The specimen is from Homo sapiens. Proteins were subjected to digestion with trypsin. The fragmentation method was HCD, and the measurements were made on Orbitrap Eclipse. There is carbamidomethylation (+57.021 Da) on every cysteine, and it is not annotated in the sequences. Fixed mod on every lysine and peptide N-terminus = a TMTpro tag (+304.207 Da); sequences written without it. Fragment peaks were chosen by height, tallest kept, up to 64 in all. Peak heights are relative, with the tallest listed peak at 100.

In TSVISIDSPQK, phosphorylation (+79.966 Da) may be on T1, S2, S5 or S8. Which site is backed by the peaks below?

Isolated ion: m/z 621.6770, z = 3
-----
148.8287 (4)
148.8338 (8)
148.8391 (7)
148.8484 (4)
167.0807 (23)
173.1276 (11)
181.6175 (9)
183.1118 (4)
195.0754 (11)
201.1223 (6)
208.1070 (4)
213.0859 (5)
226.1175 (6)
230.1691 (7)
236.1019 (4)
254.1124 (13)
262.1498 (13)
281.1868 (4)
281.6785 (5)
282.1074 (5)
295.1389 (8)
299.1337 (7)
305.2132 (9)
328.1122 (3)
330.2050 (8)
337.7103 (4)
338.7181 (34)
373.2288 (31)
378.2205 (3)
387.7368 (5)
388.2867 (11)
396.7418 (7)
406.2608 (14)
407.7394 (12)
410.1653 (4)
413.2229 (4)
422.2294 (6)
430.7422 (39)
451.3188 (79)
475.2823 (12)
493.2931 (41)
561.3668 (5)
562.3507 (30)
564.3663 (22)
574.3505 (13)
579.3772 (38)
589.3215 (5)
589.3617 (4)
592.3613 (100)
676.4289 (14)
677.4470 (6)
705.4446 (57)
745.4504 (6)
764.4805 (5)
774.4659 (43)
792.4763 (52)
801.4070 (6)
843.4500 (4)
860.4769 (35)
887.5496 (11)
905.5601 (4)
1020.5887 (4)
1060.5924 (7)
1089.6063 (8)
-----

The ion evidence from b5 at 792.4763, b6 at 905.5601 and b7 at 1020.5887 matches a modified S8 and not a modification on S5. Localization to S8 is in line with b3 at 592.3613, b4 at 705.4446 and b5 at 792.4763; localization to S2 is not. Judged by b3 at 592.3613, b4 at 705.4446 and b5 at 792.4763, the fit is to S8 and not to T1. site: S8 | peptide: TSVISIDS[+79.9663]PQK.

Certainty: 99%
Matched peaks:
451.3188  y1
579.3772  y2
676.4289  y3
338.7181  y3^2
406.2608  b1
493.2931  b2
592.3613  b3
705.4446  b4
792.4763  b5
905.5601  b6
1020.5887  b7
561.3668  y2-H2O
562.3507  y2-NH3
281.6785  y2-NH3^2
330.2050  y3-NH3^2
745.4504  y4-H3PO4
373.2288  y4-H3PO4^2
860.4769  y5-H3PO4
430.7422  y5-H3PO4^2
1060.5924  y7-H3PO4
475.2823  b2-H2O
574.3505  b3-H2O
774.4659  b5-H2O
887.5496  b6-H2O
1089.6063  b8-H3PO4
564.3663  a3
677.4470  a4
764.4805  a5
173.1276  internal IS-CO
183.1118  internal IS-H2O
201.1223  internal IS
226.1175  internal PQ
305.2132  intact tag